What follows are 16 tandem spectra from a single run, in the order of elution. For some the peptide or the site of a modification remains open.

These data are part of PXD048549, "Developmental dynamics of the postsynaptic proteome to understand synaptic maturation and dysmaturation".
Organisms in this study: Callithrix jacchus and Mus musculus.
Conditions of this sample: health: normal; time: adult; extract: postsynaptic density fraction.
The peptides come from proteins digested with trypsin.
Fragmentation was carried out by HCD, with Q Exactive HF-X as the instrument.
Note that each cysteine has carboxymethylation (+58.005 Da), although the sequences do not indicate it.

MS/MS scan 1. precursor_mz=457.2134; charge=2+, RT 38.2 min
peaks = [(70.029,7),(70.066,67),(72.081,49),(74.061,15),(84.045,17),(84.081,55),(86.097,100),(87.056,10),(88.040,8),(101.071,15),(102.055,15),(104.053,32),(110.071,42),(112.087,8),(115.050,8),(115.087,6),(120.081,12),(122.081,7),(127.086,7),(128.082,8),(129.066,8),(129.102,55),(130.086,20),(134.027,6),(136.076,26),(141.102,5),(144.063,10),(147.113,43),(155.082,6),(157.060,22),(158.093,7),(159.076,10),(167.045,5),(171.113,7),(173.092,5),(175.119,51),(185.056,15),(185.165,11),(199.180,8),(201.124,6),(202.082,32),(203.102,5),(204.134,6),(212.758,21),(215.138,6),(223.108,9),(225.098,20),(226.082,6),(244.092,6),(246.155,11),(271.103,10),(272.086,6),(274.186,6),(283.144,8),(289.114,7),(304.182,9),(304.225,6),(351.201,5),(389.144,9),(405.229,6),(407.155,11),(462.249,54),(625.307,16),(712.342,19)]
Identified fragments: 72.081 (imm V), 87.056 (imm N), 104.053 (imm M), 112.087 (imm R-NH3), 136.076 (imm Y), 158.093 (y1-NH3), 175.119 (y1), 185.056 (b2-NH3), 202.082 (b2), 271.103 (b3-H2O), 272.086 (b3-NH3), 274.186 (y2), 289.114 (b3), 405.229 (y3), 462.249 (y4), 625.307 (y5), 712.342 (y6)
Call: SNSYGMVR
Posterior probability: 99%
PTMs: none
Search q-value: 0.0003
Precursor neutral mass: 912.412 Da
Termini: one end was not made by the enzyme

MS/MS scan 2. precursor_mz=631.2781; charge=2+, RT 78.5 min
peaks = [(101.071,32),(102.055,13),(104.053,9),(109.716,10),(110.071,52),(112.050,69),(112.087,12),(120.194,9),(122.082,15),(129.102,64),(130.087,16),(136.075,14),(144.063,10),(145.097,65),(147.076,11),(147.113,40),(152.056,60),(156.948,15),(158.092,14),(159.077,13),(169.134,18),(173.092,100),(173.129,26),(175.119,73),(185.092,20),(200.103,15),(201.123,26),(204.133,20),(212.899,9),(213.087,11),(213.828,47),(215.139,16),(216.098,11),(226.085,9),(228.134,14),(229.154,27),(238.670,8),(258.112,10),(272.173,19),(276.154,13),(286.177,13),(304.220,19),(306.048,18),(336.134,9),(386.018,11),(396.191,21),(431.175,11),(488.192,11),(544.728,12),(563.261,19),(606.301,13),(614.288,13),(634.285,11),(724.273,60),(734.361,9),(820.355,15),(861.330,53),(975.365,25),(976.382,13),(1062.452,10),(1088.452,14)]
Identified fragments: 110.071 (imm H), 112.087 (imm R-NH3), 145.097 (a2), 158.092 (y1-NH3), 173.092 (b2), 175.119 (y1), 286.177 (b3), 336.134 (y2), 431.175 (y6^2+), 488.192 (y7^2+), 544.728 (y8^2+), 563.261 (y4), 724.273 (y5), 861.330 (y6), 975.365 (y7), 1088.452 (y8)
Call: TALNHCNLCR isolated at M+1
Posterior probability: 99%
PTMs: only the fixed ones
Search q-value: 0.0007
Precursor neutral mass: 1260.542 Da (M+1 peak)

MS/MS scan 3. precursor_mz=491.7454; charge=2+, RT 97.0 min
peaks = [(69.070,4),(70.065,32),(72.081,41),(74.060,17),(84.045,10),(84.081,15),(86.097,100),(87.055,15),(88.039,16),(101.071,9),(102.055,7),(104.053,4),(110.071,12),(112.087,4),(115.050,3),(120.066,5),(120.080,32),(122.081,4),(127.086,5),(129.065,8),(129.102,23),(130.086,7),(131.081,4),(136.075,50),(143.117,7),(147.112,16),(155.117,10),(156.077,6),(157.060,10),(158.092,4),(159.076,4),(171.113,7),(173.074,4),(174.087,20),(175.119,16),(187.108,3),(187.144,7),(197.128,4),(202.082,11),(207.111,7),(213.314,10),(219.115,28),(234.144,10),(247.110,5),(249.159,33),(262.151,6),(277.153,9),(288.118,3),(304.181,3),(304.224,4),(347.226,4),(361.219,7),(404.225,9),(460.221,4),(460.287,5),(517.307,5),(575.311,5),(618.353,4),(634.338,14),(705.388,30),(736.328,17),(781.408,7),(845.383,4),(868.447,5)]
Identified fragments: 74.060 (imm T), 84.045 (imm E-H2O), 84.081 (imm K-NH3), 86.097 (imm L/I), 87.055 (a1), 102.055 (imm E), 120.080 (imm F), 129.102 (y1-H2O), 130.086 (y1-NH3), 147.112 (y1), 174.087 (a2), 202.082 (b2), 234.144 (y2), 288.118 (int(GTE)), 347.226 (y3), 634.338 (y6), 781.408 (y7)
Call: NSFGTELSK
Posterior probability: 90%
PTMs: none
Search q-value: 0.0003
Precursor neutral mass: 981.476 Da
Termini: one end was not made by the enzyme

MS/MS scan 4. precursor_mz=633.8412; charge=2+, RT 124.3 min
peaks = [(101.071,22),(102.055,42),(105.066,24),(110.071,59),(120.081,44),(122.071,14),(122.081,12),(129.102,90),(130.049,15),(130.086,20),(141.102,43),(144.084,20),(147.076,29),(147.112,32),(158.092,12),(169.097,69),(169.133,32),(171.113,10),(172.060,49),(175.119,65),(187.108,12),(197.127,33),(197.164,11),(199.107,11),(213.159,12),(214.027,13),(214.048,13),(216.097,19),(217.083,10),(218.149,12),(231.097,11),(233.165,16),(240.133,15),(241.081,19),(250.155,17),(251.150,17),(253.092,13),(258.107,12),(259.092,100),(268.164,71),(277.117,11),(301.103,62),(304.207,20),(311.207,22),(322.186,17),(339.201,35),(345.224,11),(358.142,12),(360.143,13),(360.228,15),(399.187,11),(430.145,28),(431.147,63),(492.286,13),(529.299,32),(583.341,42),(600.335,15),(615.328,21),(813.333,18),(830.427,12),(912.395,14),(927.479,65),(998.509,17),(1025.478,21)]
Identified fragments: 102.055 (imm E), 129.102 (y1-H2O), 130.086 (y1-NH3), 141.102 (a2), 147.112 (y1), 169.097 (b2), 218.149 (y2), 250.155 (b3-H2O), 268.164 (b3), 311.207 (a4), 339.201 (b4), 399.187 (int(APTE)), 529.299 (y5), 600.335 (y6), 830.427 (y8), 927.479 (y9), 998.509 (y10)
Call: APVAPTEAPDVAK isolated at M+1
Posterior probability: 99%
PTMs: none
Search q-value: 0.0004
Precursor neutral mass: 1265.668 Da (M+1 peak)

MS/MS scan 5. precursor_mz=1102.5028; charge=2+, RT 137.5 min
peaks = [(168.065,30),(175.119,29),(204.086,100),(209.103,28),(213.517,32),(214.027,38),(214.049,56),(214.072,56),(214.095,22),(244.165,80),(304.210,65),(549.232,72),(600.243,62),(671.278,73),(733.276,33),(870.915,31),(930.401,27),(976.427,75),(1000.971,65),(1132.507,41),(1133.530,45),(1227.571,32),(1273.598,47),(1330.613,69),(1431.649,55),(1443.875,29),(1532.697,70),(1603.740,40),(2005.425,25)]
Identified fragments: 209.103 (int(HA)), 244.165 (y2), 549.232 (y5), 600.243 (b5), 671.278 (b6), 870.915 (y17^2+), 930.401 (b9), 976.427 (y9), 1000.971 (y19^2+), 1227.571 (b12), 1273.598 (y12), 1330.613 (y13), 1532.697 (y15), 1603.740 (y16)
Call: SDPYHATTGPLSPSKDCGSPK isolated at M+1
Posterior probability: 90%
PTMs: only the fixed ones
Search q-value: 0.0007
Precursor neutral mass: 2202.991 Da (M+1 peak)

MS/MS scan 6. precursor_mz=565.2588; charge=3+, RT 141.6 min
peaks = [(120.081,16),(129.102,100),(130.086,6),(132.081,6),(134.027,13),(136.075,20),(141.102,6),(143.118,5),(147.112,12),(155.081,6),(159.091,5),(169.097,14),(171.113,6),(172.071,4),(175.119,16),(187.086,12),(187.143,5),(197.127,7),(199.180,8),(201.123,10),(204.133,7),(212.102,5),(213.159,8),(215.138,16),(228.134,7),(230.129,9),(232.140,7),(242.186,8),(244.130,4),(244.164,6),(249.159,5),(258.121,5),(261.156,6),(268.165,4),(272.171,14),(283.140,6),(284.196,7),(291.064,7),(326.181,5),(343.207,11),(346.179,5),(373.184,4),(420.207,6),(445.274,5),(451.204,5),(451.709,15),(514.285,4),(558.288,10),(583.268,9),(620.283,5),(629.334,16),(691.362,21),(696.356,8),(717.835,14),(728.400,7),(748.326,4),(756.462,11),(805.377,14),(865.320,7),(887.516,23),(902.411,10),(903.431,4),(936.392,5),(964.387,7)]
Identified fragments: 175.119 (y1), 215.138 (a2), 272.171 (y2), 346.179 (y6^2+), 691.362 (y6)
Call: ELCEENLNPNAHPR
Posterior probability: 45%
Also possible: something else [55%]
Precursor neutral mass: 1692.755 Da

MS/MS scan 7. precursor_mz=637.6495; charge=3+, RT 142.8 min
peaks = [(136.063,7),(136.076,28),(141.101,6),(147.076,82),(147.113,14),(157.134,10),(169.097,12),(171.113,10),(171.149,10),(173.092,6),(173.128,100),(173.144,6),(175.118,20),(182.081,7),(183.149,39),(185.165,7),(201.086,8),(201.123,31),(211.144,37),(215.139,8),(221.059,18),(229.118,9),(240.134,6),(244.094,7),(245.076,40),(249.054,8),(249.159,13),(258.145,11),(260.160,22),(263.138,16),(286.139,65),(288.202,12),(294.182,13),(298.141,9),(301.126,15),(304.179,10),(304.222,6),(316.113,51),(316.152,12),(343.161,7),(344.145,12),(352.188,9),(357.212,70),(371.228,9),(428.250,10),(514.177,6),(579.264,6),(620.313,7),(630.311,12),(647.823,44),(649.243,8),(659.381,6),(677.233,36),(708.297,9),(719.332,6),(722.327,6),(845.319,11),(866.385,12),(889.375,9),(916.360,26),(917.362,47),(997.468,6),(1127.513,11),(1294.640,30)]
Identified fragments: 173.128 (a2), 175.118 (y1), 201.123 (b2), 288.202 (y2), 298.141 (b3-H2O), 316.113 (int(DEA)), 316.152 (b3), 647.823 (y11^2+), 1294.640 (y11)
Call: SLDEAVPAEGEKEHELR isolated at M+2
Posterior probability: 45%
Also possible: something else [55%]
Precursor neutral mass: 1909.927 Da (M+2 peak)

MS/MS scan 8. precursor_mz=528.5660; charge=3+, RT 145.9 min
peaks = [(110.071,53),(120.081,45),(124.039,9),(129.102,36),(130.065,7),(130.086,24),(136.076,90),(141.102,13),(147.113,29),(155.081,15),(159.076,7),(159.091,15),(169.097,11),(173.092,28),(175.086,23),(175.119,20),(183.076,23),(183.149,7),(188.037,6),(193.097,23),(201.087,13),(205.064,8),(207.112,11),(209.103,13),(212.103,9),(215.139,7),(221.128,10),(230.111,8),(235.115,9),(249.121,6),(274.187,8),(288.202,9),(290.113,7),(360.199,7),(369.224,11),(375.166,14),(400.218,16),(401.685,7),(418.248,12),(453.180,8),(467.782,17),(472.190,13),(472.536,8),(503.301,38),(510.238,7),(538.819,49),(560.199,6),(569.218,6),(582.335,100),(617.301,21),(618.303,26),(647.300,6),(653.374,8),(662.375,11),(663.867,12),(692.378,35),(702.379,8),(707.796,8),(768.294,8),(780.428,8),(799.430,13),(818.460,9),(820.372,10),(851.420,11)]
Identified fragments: 110.071 (imm H), 129.102 (y1-H2O), 130.086 (y1-NH3), 141.102 (a2), 147.113 (y1), 159.091 (imm W), 169.097 (b2), 510.238 (y4), 647.300 (y5), 707.796 (y11^2+)
Call: APHAEEWDHMTMK isolated at M+1
Posterior probability: 60%
Also possible: something else [40%]
Precursor neutral mass: 1582.676 Da (M+1 peak)

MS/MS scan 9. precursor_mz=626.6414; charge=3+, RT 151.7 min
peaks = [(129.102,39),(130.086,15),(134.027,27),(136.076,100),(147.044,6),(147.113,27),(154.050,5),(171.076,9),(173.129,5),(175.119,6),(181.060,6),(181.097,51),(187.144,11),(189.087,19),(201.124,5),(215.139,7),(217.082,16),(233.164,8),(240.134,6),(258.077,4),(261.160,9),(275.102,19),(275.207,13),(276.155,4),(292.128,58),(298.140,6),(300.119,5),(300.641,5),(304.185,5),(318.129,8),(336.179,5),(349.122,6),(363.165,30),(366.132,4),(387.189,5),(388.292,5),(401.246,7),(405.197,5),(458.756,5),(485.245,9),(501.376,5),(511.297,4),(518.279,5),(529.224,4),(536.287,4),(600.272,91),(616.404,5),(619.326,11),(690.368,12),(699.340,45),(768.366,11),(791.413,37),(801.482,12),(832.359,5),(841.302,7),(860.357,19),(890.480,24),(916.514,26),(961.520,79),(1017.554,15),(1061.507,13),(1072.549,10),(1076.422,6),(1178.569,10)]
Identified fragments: 129.102 (y1-H2O), 130.086 (y1-NH3), 147.113 (y1), 275.207 (y2), 292.128 (b5-NH3^2+), 300.641 (b5^2+), 388.292 (y3), 401.246 (y7^2+), 458.756 (y8^2+), 485.245 (b4), 501.376 (y4), 600.272 (b5), 616.404 (y5), 699.340 (b6), 801.482 (y7), 832.359 (a7), 860.357 (b7), 916.514 (y8), 1017.554 (y9), 1076.422 (b9), 1178.569 (y10)
Call: DRVNDVCTN[Deamidated]GQDLIKK isolated at M+1
Posterior probability: 90%
PTMs: deamidation on N9
Precursor neutral mass: 1876.902 Da (M+1 peak)

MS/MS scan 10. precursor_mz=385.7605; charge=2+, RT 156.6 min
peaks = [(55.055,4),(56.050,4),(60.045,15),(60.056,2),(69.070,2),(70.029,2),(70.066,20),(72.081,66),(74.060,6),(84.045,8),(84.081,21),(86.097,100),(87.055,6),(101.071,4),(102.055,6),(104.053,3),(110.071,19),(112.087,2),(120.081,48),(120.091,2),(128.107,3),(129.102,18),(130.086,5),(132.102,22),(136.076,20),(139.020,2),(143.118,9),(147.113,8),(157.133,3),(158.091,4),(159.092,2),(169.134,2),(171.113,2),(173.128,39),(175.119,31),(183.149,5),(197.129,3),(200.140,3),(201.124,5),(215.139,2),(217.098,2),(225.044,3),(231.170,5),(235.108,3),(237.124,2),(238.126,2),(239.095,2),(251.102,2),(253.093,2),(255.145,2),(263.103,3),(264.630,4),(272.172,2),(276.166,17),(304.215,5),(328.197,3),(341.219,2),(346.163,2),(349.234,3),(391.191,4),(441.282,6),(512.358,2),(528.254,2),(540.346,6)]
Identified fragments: 72.081 (imm V), 84.045 (imm Q-NH3), 84.081 (imm K-NH3), 86.097 (imm L/I), 101.071 (imm Q), 132.102 (y1), 200.140 (b2), 231.170 (y2), 328.197 (b3), 341.219 (int(QLV)), 441.282 (b4), 512.358 (a5), 540.346 (b5)
Call: KAQLVVI
Posterior probability: 30%
Also possible: something else [70%]
Precursor neutral mass: 769.506 Da

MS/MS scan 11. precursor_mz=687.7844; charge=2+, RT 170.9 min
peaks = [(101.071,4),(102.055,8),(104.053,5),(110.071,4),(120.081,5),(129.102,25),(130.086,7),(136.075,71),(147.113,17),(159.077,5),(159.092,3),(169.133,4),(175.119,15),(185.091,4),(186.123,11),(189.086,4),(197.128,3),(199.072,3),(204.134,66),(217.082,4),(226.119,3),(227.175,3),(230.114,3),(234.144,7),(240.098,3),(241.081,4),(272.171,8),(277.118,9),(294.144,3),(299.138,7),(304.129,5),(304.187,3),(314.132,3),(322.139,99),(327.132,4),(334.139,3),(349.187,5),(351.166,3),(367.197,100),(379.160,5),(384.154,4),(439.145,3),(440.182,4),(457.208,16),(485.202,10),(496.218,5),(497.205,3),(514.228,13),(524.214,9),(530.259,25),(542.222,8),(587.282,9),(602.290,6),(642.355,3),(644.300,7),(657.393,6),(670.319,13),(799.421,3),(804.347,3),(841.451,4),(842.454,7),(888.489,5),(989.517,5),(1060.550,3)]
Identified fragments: no ion series assigned
Call: none found
Precursor neutral mass: 1373.554 Da

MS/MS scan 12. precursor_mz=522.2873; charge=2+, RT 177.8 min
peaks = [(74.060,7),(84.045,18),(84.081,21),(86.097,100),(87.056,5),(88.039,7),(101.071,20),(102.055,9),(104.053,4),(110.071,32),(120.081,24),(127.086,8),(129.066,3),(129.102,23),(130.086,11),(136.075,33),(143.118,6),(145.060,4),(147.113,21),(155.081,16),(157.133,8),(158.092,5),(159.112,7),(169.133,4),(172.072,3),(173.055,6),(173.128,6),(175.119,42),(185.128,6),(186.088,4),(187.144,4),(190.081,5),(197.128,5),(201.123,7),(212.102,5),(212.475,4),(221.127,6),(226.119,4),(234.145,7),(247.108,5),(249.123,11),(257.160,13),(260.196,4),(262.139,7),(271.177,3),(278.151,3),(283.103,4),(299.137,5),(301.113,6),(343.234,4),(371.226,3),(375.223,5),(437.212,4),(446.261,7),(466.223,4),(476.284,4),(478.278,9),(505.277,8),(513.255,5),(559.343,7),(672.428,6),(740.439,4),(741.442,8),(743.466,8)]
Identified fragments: 84.045 (imm Q-NH3), 84.081 (imm K-NH3), 86.097 (imm L/I), 88.039 (a1), 101.071 (imm Q), 129.102 (y1-H2O), 130.086 (y1-NH3), 145.060 (a2), 147.113 (y1), 173.055 (b2), 262.139 (y2), 283.103 (b3-H2O), 301.113 (b3), 375.223 (y3), 446.261 (y4), 559.343 (y5), 672.428 (y6), 743.466 (y7)
Call: N[Deamidated]GQALLALDK
Posterior probability: 98%
PTMs: deamidation on N1
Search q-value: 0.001
Precursor neutral mass: 1042.560 Da

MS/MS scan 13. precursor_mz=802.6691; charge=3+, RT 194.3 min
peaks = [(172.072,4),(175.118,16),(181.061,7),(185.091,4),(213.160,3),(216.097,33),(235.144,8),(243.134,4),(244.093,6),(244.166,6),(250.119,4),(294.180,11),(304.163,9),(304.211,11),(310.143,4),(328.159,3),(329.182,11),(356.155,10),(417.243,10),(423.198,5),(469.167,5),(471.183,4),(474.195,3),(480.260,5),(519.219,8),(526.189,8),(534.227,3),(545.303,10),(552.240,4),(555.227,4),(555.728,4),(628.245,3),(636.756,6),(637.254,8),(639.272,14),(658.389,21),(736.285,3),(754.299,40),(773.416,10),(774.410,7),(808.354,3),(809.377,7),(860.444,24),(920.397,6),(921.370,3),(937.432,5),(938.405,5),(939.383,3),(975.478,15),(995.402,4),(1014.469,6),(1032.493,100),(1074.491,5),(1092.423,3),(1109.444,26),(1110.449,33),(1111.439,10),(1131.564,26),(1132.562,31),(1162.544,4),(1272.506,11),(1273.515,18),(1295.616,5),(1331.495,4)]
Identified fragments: 216.097 (b2), 294.180 (y2), 329.182 (b3), 480.260 (y3), 809.377 (y6), 937.432 (y7), 1074.491 (y8), 1331.495 (b11)
Call: SQLECHSDQNMHQAEEWFK isolated at M+1
Posterior probability: 90%
PTMs: only the fixed ones
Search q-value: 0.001
Precursor neutral mass: 2404.985 Da (M+1 peak)

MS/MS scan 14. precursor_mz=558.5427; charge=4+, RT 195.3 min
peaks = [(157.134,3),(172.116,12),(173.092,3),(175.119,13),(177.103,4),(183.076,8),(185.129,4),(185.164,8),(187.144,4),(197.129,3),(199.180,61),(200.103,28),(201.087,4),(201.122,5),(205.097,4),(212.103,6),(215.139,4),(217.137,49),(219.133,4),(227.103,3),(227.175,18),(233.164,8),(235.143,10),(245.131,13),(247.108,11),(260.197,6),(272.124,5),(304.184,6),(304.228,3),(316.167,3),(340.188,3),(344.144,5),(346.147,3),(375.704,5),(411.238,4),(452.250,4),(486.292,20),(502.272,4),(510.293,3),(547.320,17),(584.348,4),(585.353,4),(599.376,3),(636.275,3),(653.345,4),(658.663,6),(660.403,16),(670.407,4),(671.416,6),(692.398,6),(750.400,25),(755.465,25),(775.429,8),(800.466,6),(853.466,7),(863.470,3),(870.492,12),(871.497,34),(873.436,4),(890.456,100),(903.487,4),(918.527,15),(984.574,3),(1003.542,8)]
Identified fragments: 175.119 (y1), 375.704 (y6^2+), 411.238 (y3), 653.345 (y5), 750.400 (y6), 863.470 (y7)
Call: QDIDKQYVGFATLPNQVHR isolated at M+2
Posterior probability: 55%
Also possible: something else [45%]
Precursor neutral mass: 2230.142 Da (M+2 peak)

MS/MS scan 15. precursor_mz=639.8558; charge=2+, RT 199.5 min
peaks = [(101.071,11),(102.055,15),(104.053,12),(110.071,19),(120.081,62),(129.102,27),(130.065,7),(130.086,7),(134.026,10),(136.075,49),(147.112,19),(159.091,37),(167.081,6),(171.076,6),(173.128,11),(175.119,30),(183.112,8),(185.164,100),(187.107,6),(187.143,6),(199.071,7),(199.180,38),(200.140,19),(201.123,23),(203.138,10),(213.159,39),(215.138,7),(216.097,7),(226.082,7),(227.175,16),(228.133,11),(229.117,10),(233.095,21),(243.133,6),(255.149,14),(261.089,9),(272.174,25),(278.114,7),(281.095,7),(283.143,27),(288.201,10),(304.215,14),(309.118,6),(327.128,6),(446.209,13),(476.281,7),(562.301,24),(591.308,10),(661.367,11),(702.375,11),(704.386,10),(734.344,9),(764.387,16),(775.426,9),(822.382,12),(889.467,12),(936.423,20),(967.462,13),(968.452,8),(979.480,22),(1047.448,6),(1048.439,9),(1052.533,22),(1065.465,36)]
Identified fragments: 136.075 (imm Y), 175.119 (y1), 199.180 (a2), 227.175 (b2), 476.281 (y4), 591.308 (y5), 704.386 (y6), 775.426 (y7), 889.467 (y8), 1052.533 (y9)
Call: IIYNAIDSLTR
Posterior probability: 95%
PTMs: none
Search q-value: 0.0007
Precursor neutral mass: 1277.697 Da
Termini: one end was not made by the enzyme

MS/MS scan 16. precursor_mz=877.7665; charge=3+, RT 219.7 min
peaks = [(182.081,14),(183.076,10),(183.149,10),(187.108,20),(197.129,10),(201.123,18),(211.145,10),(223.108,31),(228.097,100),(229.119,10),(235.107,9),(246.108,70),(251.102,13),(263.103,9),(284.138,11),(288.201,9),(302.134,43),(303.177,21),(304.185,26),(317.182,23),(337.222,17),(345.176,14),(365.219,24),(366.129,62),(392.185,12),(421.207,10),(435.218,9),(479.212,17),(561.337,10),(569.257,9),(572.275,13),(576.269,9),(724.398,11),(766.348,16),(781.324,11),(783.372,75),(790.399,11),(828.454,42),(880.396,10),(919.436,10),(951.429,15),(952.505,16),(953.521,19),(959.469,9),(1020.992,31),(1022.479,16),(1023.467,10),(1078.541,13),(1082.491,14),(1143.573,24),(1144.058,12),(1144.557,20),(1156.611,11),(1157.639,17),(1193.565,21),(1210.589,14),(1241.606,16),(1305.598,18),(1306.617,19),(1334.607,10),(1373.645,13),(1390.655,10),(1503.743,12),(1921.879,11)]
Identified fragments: 228.097 (b3-H2O), 246.108 (b3), 317.182 (a4), 345.176 (b4), 365.219 (int(AVPP)), 392.185 (y7^2+), 435.218 (y4), 561.337 (int(PPGLPV)), 572.275 (y5), 766.348 (y7-NH3), 783.372 (y7)
Call: SSAVPPGLPVYLDLCYIPNHSNSK isolated at M+2
Posterior probability: 40%
Also possible: SSAVPPGLPVYLDLCYIPN[Deamidated]HSNSK isolated at M+1 [15%]; something else [45%]
Precursor neutral mass: 2630.278 Da (M+2 peak)